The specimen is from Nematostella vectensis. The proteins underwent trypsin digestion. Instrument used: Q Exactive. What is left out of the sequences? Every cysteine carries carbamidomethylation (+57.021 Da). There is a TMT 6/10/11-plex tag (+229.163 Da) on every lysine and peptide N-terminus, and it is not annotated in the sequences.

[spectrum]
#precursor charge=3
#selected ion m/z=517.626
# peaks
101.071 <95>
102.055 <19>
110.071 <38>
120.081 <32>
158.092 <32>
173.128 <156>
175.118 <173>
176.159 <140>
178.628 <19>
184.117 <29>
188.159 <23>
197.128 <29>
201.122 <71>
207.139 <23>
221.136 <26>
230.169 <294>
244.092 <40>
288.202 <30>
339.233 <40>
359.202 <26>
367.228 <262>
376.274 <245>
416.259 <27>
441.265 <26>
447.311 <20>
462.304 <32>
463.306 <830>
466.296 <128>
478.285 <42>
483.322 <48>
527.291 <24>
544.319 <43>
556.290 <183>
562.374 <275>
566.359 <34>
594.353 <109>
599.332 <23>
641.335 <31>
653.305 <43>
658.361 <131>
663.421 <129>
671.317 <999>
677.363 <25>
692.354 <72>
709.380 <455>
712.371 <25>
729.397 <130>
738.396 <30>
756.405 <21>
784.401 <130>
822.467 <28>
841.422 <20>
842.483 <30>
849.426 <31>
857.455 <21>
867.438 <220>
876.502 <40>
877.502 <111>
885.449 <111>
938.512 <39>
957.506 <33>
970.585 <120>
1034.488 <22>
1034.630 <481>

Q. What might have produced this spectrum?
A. {"HVQDLANQQIR": "secure"}

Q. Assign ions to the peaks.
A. y1 +R = 175.118, y2 +I = 288.202, y3 +Q = 416.259, y4 +Q = 544.319, y5 +N = 658.361, y6 +A = 729.397, y7 +L = 842.483, y8 +D = 957.506, b1 +H = 367.228, b1++ = 184.117, b2 +V = 466.296, b3 +Q = 594.353, b4 +D = 709.380, b5 +L = 822.467, y1-NH3 = 158.092, y4-NH3 = 527.291, y5-NH3 = 641.335, y6-NH3 = 712.371, b4-NH3 = 692.354, a1 = 339.233, a3 = 566.359, imm(Q) = 101.071, imm(H) = 110.071, whole tag = 230.169